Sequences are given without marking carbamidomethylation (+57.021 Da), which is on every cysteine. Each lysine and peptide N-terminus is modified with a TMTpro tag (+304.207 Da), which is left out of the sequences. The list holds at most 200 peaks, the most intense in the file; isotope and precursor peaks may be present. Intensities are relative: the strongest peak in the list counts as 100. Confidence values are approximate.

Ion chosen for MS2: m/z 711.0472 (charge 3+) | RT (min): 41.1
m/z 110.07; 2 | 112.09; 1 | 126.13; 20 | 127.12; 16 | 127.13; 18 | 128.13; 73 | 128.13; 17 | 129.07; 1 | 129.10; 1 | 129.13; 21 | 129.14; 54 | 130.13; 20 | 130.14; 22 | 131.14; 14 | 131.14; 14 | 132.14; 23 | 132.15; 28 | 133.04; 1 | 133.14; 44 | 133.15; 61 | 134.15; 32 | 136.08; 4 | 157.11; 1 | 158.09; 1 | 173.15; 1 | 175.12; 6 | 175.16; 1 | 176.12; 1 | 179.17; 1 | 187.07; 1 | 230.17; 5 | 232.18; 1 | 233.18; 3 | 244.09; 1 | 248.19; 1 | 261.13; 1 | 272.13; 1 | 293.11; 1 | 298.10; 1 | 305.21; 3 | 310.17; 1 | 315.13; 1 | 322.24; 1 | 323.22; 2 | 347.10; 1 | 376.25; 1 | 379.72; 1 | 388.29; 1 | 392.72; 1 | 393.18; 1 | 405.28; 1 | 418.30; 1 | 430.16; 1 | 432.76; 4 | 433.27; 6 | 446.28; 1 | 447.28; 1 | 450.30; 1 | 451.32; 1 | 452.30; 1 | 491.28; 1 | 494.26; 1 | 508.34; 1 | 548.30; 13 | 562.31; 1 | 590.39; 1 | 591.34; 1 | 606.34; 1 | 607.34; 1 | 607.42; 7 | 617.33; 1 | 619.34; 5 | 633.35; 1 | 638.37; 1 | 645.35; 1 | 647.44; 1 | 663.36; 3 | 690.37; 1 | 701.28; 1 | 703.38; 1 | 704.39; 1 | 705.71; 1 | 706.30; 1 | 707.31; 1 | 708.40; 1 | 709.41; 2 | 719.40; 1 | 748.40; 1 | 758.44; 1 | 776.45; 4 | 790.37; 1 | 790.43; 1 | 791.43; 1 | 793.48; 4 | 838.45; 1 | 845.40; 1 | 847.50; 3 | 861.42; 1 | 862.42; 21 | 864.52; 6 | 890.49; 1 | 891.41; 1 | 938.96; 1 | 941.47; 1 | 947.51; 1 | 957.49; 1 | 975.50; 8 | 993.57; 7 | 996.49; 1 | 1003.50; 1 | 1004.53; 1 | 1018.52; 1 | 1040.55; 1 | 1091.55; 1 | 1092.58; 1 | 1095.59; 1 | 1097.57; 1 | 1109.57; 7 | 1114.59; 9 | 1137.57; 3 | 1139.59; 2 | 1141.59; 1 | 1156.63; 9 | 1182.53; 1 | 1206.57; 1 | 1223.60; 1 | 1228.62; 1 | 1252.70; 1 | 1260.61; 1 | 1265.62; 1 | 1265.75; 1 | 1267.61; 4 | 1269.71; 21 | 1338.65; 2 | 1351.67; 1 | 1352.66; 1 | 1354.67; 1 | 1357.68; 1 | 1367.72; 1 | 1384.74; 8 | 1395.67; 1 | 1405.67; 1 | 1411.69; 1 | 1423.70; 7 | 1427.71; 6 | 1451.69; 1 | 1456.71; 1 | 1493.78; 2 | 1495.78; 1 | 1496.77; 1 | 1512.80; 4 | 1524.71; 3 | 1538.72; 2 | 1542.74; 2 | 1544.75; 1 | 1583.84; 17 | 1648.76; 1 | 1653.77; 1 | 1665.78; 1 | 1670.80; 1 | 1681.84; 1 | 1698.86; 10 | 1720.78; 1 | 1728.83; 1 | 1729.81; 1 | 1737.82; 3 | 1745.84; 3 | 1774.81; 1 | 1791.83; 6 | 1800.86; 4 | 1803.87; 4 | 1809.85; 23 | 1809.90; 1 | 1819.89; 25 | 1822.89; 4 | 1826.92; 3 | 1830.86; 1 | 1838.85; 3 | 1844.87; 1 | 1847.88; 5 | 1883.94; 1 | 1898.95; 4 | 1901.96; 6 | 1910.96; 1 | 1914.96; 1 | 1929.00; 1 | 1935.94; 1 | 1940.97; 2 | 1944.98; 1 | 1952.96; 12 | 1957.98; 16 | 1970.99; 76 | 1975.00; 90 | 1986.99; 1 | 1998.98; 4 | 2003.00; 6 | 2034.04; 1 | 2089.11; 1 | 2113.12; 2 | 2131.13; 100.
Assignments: 112.09 (imm. R-NH3); 126.13 (reporter ion); 127.12 (reporter ion); 127.13 (reporter ion); 128.13 (reporter ion); 128.13 (reporter ion); 129.13 (reporter ion); 129.14 (reporter ion); 130.13 (reporter ion); 130.14 (reporter ion); 131.14 (reporter ion); 131.14 (reporter ion); 132.14 (reporter ion); 132.15 (reporter ion); 133.14 (reporter ion); 133.15 (reporter ion); 134.15 (reporter ion); 136.08 (imm. Y); 157.11 (y1-H2O); 158.09 (y1-NH3); 175.12 (y1); 176.12 (y1 isotope); 305.21 (intact tag); 315.13 (internal-DAQ); 405.28 (a1); 430.16 (internal-DAQD); 432.76 (y5++); 433.27 (b1); 548.30 (b2); 590.39 (y2-NH3); 591.34 (a3); 607.42 (y2); 619.34 (b3); 776.45 (y4-NH3); 793.48 (y4); 845.40 (b5-NH3); 847.50 (y5-NH3); 862.42 (b5); 864.52 (y5); 947.51 (a6); 957.49 (b6-H2O); 975.50 (b6); 993.57 (y6); 1156.63 (y7); 1267.61 (b8); 1269.71 (y8); 1338.65 (b9); 1367.72 (y9-NH3); 1384.74 (y9); 1395.67 (b10); 1495.78 (y10-NH3); 1512.80 (y10); 1524.71 (b11); 1583.84 (y11); 1681.84 (y12-NH3); 1698.86 (y12); 2131.13 (precursor)
Possible peptides:
1. QDAQDLYEAGEKR - very high, 99%
PTMs: only the fixed ones | Monoisotopic mass: 2130.1202 Da | Precursor mass error: -0.2 ppm | Intensity explained: 64% | Source protein: Annexin A4 (Anxa4, P55260) | Protein's organism: Rattus norvegicus | Precursor neutral mass: 2130.120 Da | Order not fixed by the main ion series: none

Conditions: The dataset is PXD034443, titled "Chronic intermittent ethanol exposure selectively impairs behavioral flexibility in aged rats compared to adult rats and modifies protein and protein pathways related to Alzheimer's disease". The sample under study is from Rattus norvegicus. Proteins were digested with trypsin. The peptides were measured on Q Exactive HF.